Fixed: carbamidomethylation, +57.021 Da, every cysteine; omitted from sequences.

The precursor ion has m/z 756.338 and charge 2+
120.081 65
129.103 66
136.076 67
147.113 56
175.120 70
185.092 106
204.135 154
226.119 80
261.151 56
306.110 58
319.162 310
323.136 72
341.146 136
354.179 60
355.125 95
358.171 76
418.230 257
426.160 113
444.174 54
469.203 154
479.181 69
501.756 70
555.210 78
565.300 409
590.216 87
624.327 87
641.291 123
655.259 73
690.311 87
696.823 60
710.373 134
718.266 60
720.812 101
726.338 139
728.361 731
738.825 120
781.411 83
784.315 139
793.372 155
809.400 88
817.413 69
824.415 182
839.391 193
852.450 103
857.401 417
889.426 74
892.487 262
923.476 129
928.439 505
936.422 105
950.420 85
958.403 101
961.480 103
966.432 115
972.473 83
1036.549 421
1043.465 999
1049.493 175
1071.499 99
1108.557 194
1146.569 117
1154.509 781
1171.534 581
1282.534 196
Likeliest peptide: DPQQDAEYFVDGK (99%)
Order not fixed by the main ion series: D1-Q3
Peak assignments:
- 147.113: y(1)
- 204.135: y(2)
- 319.162: y(3)
- 418.230: y(4)
- 565.300: y(5)
- 728.361: y(6)
- 857.401: y(7)
- 928.439: y(8)
- 1043.465: y(9)
- 1171.534: y(10)
- 341.146: b(3)
- 469.203: b(4)
- 655.259: b(6)
- 784.315: b(7)
- 129.103: y(1)-H2O
- 839.391: y(7)-H2O
- 1154.509: y(10)-NH3
- 641.291: y(11)-H2O²⁺
- 690.311: y(12)-NH3²⁺
- 323.136: b(3)-H2O
- 185.092: a(2)
- 226.119: int PQ
- 354.179: int PQQ
- 444.174: int QDAE
- 479.181: int DAEY
- 120.081: imm. F
- 136.076: imm. Y

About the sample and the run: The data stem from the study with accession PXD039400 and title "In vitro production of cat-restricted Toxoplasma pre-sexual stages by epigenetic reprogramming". The study's record names Homo sapiens and Toxoplasma gondii RH. The sample: strain: RH AP2XII-1 mAID / AP2XI-2 mAID; material: infected human foreskin fibroblast cells; genotype: AP2XII-1 and AP2XI-2 conditional double knockdown (auxin-inducible degron); treatment: indole-3-acetic acid (AP2 depletion); time: 48 h; medium: DMEM with 10% fetal bovine serum. Proteins were digested with trypsin. The peptides were measured on Q Exactive HF.